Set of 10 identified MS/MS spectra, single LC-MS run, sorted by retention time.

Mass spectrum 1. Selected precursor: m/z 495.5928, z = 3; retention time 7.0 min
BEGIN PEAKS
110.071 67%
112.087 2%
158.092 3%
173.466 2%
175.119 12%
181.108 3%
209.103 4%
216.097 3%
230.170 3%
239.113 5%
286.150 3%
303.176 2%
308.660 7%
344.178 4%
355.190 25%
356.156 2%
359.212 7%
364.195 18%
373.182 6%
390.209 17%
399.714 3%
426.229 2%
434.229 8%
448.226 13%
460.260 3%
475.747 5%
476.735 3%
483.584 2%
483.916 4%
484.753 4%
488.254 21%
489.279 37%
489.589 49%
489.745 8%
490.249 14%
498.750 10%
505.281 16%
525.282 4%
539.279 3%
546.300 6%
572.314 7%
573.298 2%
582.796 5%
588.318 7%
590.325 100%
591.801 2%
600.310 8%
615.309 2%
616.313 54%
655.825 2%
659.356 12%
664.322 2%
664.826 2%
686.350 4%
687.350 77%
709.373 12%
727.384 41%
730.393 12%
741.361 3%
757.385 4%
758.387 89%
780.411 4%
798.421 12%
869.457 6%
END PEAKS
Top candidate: (tmt)-EEQAAHTVSQR - 99%
Mass error: -1.1 ppm | Protein match: Uncharacterized protein (CTHT_0002640, G0RZE1)
Ions assigned: 590.325 y5, 758.387 b5, 687.350 b4, 110.071 immonium H, 616.313 b3, 489.589 precursor-H2O+++, 727.384 y6, 489.279 y4, 355.190 y6-H2O++, 488.254 b2, 364.195 y6++, 390.209 y3, 448.226 b6++, 730.393 a5, 798.421 y7, 659.356 a4, 709.373 y6-H2O, 175.119 y1, 498.750 b7++, 489.745 b7-H2O++, 572.314 y5-H2O, 359.212 b1, 588.318 a3, 373.182 y3-NH3, 869.457 y8, 239.113 HT internal, 582.796 b9-H2O++, 780.411 y7-H2O, 209.103 AH internal, 216.097 SQ internal, 460.260 a2, 181.108 AH-CO internal, 286.150 y2-NH3, 230.170 cleaved tag, 539.279 b8-H2O++, 741.361 b5-NH3, 158.092 y1-NH3, 399.714 y7++, 655.825 b10++, 573.298 y5-NH3, 426.229 y8-H2O++, 303.176 y2, 591.801 b9++, 112.087 immonium R-NH3

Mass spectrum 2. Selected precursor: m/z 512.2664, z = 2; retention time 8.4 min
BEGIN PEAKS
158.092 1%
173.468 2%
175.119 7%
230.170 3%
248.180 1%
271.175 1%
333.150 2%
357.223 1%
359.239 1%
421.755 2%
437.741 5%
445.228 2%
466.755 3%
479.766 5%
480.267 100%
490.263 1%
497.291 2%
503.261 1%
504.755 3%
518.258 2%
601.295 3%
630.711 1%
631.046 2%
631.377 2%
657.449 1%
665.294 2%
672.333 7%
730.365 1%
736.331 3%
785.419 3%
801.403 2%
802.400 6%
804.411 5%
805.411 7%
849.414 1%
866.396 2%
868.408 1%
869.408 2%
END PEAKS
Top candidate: (tmt)-GC(cam)AM(ox)ALR - 90%
Mass error: -2.1 ppm | Protein match: Adenosylhomocysteinase (CTHT_0031560, G0S4M7)
Ions assigned: 480.267 precursor-CH4SO++, 175.119 y1, 672.333 b5-CH4SO, 785.419 b6-CH4SO, 230.170 cleaved tag, 736.331 b5, 601.295 b4-CH4SO, 518.258 b3, 665.294 b4, 271.175 y2-NH3, 490.263 a3, 158.092 y1-NH3, 359.239 y3, 503.261 precursor-H2O++, 849.414 b6

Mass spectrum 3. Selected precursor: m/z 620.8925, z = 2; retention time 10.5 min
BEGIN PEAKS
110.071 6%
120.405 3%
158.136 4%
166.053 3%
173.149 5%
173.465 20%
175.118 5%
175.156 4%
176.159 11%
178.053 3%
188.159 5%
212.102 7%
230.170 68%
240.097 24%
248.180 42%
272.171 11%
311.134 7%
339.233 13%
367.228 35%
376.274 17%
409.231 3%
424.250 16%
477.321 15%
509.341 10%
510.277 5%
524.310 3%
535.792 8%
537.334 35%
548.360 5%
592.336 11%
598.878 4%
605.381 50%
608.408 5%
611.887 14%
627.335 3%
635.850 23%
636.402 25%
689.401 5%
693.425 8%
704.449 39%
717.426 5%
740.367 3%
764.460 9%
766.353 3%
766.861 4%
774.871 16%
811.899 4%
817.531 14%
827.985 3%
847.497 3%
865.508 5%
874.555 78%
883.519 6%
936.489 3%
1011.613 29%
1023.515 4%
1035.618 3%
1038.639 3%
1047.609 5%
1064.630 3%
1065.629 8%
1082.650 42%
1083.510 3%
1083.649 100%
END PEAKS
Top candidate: (tmt)-HGLVGATK(tmt) - 99%
Mass error: -0.0 ppm | Protein match: Uncharacterized protein (CTHT_0071030, G0SFJ2)
Ions assigned: 874.555 y7, 230.170 cleaved tag, 605.381 y4, 704.449 y5, 367.228 b1, 537.334 b3, 636.402 b4, 376.274 y1, 424.250 b2, 477.321 y2, 817.531 y6, 611.887 precursor-H2O++, 339.233 a1, 509.341 a3, 764.460 b6, 693.425 b5, 110.071 immonium H, 548.360 y3, 865.508 b7, 608.408 a4, 847.497 b7-H2O

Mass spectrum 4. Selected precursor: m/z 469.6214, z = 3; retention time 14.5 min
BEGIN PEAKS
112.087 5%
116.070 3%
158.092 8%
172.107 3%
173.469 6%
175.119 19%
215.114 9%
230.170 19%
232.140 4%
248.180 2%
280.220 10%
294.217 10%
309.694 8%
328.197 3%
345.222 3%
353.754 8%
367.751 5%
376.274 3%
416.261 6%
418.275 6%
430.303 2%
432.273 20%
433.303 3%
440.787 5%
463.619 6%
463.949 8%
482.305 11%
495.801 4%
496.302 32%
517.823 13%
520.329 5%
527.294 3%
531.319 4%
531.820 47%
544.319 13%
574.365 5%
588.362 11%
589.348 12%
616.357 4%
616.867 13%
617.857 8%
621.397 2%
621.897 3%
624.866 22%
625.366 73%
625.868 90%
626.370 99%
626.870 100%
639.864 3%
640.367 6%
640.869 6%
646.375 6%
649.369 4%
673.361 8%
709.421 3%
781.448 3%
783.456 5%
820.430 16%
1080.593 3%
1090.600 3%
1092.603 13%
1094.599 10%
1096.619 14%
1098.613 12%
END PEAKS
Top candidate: (tmt)-K(tmt)FEQAIGR - 99%
Mass error: -1.7 ppm | Protein match: G domain-containing protein (CTHT_0071850, G0SFR6)
Ions assigned: 531.820 b5++, 496.302 b4++, 432.273 b3++, 230.170 cleaved tag, 175.119 y1, 820.430 y7, 544.319 y5, 616.867 b7++, 588.362 b6++, 294.217 b1++, 215.114 y2-NH3, 158.092 y1-NH3, 463.949 precursor-NH3+++, 673.361 y6, 416.261 y4, 463.619 precursor-H2O+++, 367.751 b2++, 112.087 immonium R-NH3, 232.140 y2, 345.222 y3, 328.197 y3-NH3, 527.294 y5-NH3

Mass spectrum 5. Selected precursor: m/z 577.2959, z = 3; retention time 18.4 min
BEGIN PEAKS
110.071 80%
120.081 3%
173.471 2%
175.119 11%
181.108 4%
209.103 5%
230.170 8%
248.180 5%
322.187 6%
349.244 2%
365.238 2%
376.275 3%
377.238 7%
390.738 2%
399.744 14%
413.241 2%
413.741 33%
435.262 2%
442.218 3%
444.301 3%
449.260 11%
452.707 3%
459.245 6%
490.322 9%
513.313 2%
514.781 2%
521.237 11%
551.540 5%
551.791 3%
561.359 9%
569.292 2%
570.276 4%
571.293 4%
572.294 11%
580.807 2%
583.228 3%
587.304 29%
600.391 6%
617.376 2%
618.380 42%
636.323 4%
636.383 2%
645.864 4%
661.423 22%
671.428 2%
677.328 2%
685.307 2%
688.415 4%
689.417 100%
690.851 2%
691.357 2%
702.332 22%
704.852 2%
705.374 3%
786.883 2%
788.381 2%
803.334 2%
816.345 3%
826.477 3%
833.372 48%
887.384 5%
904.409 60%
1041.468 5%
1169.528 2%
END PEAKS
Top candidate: (tmt)-FLAGAHAMDQHFR - 99%
Mass error: -3.6 ppm | Protein match: Glucose-6-phosphate isomerase (CTHT_0035120, G0S6P5)
Ions assigned: 689.417 b5, 110.071 immonium H, 904.409 y7, 833.372 y6, 618.380 b4, 413.741 b6++, 587.304 y4, 702.332 y5, 661.423 a5, 521.237 y8++, 449.260 b7++, 572.294 b9++, 175.119 y1, 561.359 b3, 490.322 b2, 230.170 cleaved tag, 377.238 b1, 459.245 y3, 322.187 y2, 1041.468 y8, 209.103 AH internal, 887.384 y7-NH3, 570.276 y4-NH3, 571.293 precursor-H2O+++, 636.323 b10++, 181.108 AH-CO internal, 816.345 y6-NH3, 442.218 y3-NH3, 826.477 b6, 452.707 y7++, 120.081 immonium F, 569.292 y4-H2O, 685.307 y5-NH3, 704.852 b11++, 514.781 b8++, 1169.528 y10, 677.328 y12++, 349.244 a1

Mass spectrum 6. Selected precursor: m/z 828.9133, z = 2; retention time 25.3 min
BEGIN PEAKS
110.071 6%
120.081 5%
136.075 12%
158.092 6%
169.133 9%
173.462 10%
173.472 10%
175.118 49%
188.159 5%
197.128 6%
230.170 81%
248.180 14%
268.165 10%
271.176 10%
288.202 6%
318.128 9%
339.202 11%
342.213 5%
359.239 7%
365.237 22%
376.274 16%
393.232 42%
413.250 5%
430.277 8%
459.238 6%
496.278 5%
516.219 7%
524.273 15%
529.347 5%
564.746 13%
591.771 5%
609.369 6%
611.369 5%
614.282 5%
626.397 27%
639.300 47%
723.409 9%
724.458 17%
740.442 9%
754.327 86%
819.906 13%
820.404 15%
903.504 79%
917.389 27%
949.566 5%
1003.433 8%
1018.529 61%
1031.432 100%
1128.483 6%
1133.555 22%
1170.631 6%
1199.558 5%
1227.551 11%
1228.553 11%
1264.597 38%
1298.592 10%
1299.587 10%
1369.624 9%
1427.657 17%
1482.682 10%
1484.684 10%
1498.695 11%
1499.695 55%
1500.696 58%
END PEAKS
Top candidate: (tmt)-YMDDYNPVAAIR - 99%
Mass error: -3.6 ppm | Protein match: Probable methionine--tRNA ligase, mitochondrial (CTHT_0061510, G0SFC0)
Ions assigned: 1031.432 b6, 754.327 b4, 230.170 cleaved tag, 903.504 y8, 1018.529 y9, 175.118 y1, 639.300 b3, 393.232 b1, 1264.597 y11, 626.397 y6, 917.389 b5, 365.237 a1, 1133.555 y10, 524.273 b2, 820.404 precursor-NH3++, 819.906 precursor-H2O++, 136.075 immonium Y, 1228.553 b8 isotope, 339.202 PVAA internal, 1227.551 b8, 271.176 y2-NH3, 1299.587 b9 isotope, 1298.592 b9, 268.165 PVA internal, 723.409 y7-NH3, 169.133 PV-CO internal, 1369.624 b10, 740.442 y7, 1003.433 a6, 430.277 y4, 359.239 y3, 609.369 y6-NH3, 288.202 y2, 158.092 y1-NH3, 1128.483 b7, 197.128 PV internal, 1199.558 a8, 529.347 y5, 496.278 a2, 342.213 y3-NH3, 413.250 y4-NH3

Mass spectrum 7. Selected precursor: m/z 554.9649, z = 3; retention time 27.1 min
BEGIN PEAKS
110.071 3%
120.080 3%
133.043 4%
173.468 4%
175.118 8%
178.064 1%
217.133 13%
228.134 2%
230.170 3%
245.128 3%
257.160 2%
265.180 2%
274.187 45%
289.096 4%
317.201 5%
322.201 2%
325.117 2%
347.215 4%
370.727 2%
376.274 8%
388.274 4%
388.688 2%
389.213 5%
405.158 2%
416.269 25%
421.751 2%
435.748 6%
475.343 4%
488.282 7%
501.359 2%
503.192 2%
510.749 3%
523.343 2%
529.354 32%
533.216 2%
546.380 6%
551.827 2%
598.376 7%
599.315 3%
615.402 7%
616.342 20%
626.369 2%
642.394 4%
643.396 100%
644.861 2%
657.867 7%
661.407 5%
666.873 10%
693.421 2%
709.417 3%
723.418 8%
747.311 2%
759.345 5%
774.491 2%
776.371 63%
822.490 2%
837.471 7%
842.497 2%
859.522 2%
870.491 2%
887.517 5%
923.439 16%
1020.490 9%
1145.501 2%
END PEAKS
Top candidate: (tmt)-SVLNPFC(cam)QVDVR - 99%
Mass error: -2.0 ppm | Protein match: Protein transport protein SEC23 (CTHT_0066370, G0SGH7)
Ions assigned: 643.396 b4, 776.371 y6, 274.187 y2, 529.354 b3, 416.269 b2, 616.342 y5, 923.439 y7, 217.133 PF-CO internal, 1020.490 y8, 723.418 b5-NH3, 175.118 y1, 615.402 a4, 488.282 y4, 317.201 b1, 389.213 y3, 759.345 y6-NH3, 887.517 b6, 289.096 C(cam)Q internal, 133.043 immonium C(cam), 388.274 a2, 510.749 y8++, 245.128 PF internal, 230.170 cleaved tag, 599.315 y5-NH3, 120.080 immonium F, 747.311 PFC(cam)QVD internal, 405.158 PFC(cam) internal, 501.359 a3, 503.192 C(cam)QVD internal, 859.522 a6, 257.160 y2-NH3, 228.134 LN internal, 626.369 b4-NH3, 870.491 b6-NH3, 388.688 y6++, 533.216 PFC(cam)Q internal

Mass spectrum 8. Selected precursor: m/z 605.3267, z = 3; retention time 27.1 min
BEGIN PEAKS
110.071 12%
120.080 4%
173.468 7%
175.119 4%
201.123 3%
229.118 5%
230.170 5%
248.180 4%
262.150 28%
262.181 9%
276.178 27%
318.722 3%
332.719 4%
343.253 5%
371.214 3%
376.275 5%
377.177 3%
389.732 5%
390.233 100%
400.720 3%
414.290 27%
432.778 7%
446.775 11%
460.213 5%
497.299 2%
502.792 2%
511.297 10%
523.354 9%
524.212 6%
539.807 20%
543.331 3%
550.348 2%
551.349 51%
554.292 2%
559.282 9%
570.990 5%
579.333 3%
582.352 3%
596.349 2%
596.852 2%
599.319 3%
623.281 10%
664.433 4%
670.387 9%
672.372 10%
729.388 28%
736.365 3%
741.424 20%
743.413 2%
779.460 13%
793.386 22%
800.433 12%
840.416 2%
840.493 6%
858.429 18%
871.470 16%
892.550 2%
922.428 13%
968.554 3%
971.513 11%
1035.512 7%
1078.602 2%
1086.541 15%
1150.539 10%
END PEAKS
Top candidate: (tmt)-LAHIDLEGLVM(ox)DSR - 99%
Mass error: -1.3 ppm | Protein match: Argininosuccinate synthase (CTHT_0016030, G0S254)
Ions assigned: 390.233 b5++, 551.349 b3, 729.388 y7-CH4SO, 262.150 y2, 276.178 b3++, 414.290 b2, 793.386 y7, 539.807 b8++, 858.429 y8-CH4SO, 1086.541 y10-CH4SO, 922.428 y8, 779.460 b5, 110.071 immonium H, 971.513 y9-CH4SO, 446.775 b6++, 511.297 b7++, 1150.539 y10, 623.281 y5, 559.282 y5-CH4SO, 523.354 a3, 1035.512 y9, 524.212 y4, 343.253 b1, 230.170 cleaved tag, 460.213 y4-CH4SO, 229.118 ID internal, 175.119 y1, 664.433 b4, 332.719 b4++, 201.123 ID-CO internal, 736.365 y6, 377.177 y3, 599.319 precursor-H2O+++, 596.852 b9++ isotope, 892.550 b6, 596.349 b9++, 1078.602 b8

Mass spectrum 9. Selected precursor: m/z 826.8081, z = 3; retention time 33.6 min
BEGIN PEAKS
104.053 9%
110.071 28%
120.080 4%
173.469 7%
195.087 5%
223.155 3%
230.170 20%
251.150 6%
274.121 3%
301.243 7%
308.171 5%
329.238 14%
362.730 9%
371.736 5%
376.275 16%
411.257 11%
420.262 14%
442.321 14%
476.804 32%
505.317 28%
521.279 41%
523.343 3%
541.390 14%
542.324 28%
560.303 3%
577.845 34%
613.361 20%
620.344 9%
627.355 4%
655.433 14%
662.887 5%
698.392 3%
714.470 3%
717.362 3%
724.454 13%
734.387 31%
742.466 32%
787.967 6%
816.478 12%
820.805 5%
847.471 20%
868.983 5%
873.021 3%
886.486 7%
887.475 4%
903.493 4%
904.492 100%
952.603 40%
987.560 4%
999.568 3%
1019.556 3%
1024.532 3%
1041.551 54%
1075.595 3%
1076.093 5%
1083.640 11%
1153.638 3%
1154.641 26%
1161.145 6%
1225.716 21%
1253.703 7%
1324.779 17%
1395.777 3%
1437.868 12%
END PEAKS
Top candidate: (tmt)-VIVNSPLMAAVLHGINDEK(tmt) - 99%
Mass error: -2.3 ppm | Protein match: Putative mRNA transport regulator (Mtr10) protein (CTHT_0038270, G0S8J1)
Ions assigned: 904.492 y6, 1041.551 y7, 521.279 y7++, 952.603 b7, 742.466 b5, 734.387 y4, 505.317 y2, 110.071 immonium H, 1154.641 y8, 1225.716 b10, 230.170 cleaved tag, 847.471 y5, 1324.779 b11, 376.275 y1, 541.390 b3, 329.238 b1, 655.433 b4, 442.321 b2, 724.454 b5-H2O, 816.478 b14++, 1437.868 b12, 1083.640 b8, 104.053 immonium M, 620.344 y3, 886.486 y6-H2O, 1253.703 y9, 301.243 a1, 787.967 b13++, 251.150 LH internal, 308.171 LHG internal, 868.983 y14++, 820.805 precursor-H2O+++, 195.087 HG internal, 1076.093 y18++ isotope, 987.560 b17++, 903.493 y15-H2O++, 627.355 y9++, 873.021 b15++, 1395.777 y11, 717.362 y4-NH3, 1075.595 y18++, 714.470 a5, 698.392 y11++, 1024.532 y7-NH3, 223.155 LH-CO internal, 274.121 MAA internal

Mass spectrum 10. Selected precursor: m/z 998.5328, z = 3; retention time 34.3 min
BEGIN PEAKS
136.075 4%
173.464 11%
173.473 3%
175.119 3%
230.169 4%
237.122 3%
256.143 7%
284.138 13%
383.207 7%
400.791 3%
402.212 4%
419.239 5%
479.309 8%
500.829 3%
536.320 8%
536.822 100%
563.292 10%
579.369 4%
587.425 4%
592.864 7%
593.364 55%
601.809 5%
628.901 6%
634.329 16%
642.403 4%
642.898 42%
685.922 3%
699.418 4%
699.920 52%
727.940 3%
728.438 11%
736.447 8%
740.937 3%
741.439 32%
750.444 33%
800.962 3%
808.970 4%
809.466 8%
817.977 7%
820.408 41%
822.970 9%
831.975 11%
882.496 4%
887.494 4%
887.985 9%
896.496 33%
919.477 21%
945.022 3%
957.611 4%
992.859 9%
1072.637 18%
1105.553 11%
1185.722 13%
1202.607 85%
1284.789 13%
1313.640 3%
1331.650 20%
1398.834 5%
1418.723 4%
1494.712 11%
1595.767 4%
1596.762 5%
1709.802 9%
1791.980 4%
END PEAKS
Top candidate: (tmt)-K(tmt)QLEDLVNTYEPWVWAGSPFR - 99%
Mass error: -2.9 ppm | Protein match: Carboxylic ester hydrolase (CTHT_0020750, G0S3E7)
Ions assigned: 536.822 b5++, 1202.607 y10, 593.364 b6++, 699.920 b8++, 642.898 b7++, 820.408 y7, 896.496 b11++, 750.444 b9++, 741.439 b9-H2O++, 919.477 y8, 1331.650 y11, 1072.637 b5, 634.329 y6, 1185.722 b6, 284.138 PW internal, 1284.789 b7, 1494.712 y12, 831.975 b10++, 1105.553 y9, 563.292 y5, 822.970 b10-H2O++, 887.985 b11-NH3++, 992.859 precursor-NH3+++, 1709.802 y14, 479.309 b4++, 383.207 PWV internal, 256.143 PW-CO internal, 601.809 y10++, 419.239 y3, 1398.834 b8, 1596.762 y13 isotope, 1595.767 y13, 136.075 immonium Y, 957.611 b4, 887.494 b11-H2O++, 1791.980 b11, 230.169 cleaved tag, 587.425 b1, 402.212 y3-NH3, 945.022 b12++, 175.119 y1, 1313.640 y11-H2O

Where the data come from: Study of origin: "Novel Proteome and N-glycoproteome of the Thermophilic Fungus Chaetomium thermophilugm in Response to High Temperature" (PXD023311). organism=Thermochaetoides thermophila. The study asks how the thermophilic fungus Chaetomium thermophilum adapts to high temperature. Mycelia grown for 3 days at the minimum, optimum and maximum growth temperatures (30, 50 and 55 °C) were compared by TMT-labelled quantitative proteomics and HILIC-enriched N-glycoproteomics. Sample details: strain: CGMCC 3.17990; material: mycelium; medium: CCM medium; time: 3 days growth; temperature: 30, 50 and 55 °C mixed in one TMT set; fraction: 1. The protease used was trypsin. Fragmentation: HCD; instrument: Q Exactive Plus.